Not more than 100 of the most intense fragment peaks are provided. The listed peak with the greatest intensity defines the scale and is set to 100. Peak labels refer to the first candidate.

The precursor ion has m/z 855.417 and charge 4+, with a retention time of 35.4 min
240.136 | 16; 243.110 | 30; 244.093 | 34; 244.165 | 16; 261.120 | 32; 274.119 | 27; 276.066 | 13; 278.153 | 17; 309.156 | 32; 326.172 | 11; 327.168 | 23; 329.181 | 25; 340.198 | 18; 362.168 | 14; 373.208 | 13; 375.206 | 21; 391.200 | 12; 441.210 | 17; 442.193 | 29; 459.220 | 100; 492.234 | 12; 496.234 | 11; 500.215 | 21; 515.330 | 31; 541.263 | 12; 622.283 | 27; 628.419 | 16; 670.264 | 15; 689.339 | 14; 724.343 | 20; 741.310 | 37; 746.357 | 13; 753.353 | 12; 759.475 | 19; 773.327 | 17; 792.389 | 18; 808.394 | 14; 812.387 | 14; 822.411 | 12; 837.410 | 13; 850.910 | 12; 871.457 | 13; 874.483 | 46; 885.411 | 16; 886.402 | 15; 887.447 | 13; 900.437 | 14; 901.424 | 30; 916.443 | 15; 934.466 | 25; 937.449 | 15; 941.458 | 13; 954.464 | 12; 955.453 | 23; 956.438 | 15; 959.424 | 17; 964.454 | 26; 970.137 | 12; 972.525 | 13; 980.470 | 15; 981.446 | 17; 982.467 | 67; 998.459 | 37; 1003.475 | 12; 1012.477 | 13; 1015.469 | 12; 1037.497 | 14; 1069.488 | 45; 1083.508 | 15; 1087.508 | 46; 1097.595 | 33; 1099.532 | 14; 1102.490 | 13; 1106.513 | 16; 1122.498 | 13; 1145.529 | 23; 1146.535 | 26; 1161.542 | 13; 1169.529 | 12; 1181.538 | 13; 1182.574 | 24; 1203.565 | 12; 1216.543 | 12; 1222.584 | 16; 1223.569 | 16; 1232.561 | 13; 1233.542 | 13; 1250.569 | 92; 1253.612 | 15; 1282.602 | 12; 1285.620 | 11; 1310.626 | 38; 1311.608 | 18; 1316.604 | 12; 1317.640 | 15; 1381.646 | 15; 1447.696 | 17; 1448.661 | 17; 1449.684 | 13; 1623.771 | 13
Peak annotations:
- y2, 278.153
- y4, 496.234
- y5, 670.264
- y6, 741.310
- y8, 955.453
- y9, 1069.488
- y10, 1182.574
- y11, 1253.612
- y12, 1310.626
- y13, 1447.696
- y13++, 724.343
- y27+++, 1012.477
- y29++, 1623.771
- y29++++, 812.387
- y30+++, 1106.513
- b9, 972.525
- b20++, 1083.508
- b21+++, 746.357
- y8-H2O, 937.449
- y18-NH3++, 1003.475
- parent-H2O++++, 850.910
Rank 1: TAPNKFEALATHDTM[Oxidation]VEVHGALNTIAC[Propionamide]SMMK (confidence 0.40); else anything else (confidence 0.60)

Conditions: This sample is of Trichuris suis origin. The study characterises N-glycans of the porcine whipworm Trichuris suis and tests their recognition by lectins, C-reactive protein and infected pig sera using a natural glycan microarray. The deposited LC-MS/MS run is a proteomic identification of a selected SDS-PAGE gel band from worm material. Protease used: trypsin. Instrument: Q Exactive.